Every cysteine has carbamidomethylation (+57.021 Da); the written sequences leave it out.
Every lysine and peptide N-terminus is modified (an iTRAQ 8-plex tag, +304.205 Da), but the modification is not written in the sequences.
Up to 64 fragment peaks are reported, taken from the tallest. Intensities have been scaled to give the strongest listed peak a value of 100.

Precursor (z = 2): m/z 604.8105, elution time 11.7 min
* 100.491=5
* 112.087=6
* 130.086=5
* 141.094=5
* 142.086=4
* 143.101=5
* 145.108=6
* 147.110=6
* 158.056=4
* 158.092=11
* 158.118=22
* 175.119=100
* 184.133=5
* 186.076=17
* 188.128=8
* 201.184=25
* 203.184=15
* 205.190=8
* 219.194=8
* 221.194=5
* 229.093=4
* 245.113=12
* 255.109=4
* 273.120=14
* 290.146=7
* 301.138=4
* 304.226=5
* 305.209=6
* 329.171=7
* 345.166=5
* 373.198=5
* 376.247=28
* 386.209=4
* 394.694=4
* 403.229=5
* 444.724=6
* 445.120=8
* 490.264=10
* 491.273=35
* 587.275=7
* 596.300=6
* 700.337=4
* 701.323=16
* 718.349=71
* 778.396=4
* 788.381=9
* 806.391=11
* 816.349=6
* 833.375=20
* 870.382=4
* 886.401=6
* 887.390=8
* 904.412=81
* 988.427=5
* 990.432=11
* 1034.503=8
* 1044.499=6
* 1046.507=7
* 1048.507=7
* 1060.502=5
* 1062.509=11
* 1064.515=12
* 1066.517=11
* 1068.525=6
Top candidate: ADNNSLDR - 99%
Mods: only the fixed ones; Calculated monoisotopic mass: 1207.6100 Da; Matched intensity: 50%; Cleavages seen: 6 of 7; Observed mass: 1207.606 Da; Residues whose order the peaks leave open: none
Identified fragments:
immonium R-NH3: 112.087
y1-NH3: 158.092
y1: 175.119
internal NN: 229.093
y2-NH3: 273.120
y2: 290.146
whole tag: 305.209
b1: 376.247
y3-NH3: 386.209
y3: 403.229
y4: 490.264
b2: 491.273
y5-NH3: 587.275
prec-NH3^2: 596.300
y6-H2O: 700.337
y6-NH3: 701.323
y6: 718.349
a5: 778.396
b5-H2O: 788.381
b5: 806.391
y7-NH3: 816.349
y7: 833.375
b7: 1034.503

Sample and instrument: Sample from Rattus rattus. Protease used: trypsin. Fragmentation: HCD; instrument: LTQ Orbitrap Velos.